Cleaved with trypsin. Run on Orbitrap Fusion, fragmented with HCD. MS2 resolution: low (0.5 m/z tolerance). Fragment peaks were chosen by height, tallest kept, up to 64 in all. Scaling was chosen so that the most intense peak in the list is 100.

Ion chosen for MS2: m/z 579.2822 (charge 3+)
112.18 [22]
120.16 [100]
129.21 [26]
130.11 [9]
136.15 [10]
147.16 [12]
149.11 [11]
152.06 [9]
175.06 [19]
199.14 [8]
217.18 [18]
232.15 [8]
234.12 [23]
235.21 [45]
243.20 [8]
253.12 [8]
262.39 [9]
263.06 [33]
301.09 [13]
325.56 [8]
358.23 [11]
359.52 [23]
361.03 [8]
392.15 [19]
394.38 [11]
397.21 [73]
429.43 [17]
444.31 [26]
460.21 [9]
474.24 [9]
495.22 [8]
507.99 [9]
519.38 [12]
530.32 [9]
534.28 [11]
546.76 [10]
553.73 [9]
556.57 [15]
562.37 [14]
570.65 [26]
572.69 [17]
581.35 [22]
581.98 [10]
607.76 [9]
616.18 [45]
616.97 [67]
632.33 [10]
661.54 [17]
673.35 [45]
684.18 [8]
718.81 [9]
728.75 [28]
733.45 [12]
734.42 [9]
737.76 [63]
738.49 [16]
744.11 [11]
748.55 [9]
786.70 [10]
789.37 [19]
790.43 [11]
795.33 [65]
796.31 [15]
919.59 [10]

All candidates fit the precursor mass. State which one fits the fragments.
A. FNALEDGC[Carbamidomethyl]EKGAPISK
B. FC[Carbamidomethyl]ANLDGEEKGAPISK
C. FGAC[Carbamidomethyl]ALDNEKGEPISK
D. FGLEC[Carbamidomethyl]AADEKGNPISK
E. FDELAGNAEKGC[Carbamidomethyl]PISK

FDELAGNAEKGC[Carbamidomethyl]PISK (E). Matched fragment ions of the b and y series: 9 for A, 6 for B, 6 for C, 4 for D and 13 for E.

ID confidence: firm
Labelled peaks:
immonium F 120.16
y1+ 147.16
y2+ 234.12
a2+ 235.21
b2+ 263.06
b3+ 392.15
y4+ 444.31
y8++ 460.21
b9++ 474.24
y9++ 495.22
y12++ 616.18
y13++ 673.35
y14++ 737.76
y7+ 789.37
y7+ isotope 790.43
b15++ or y15++ 795.33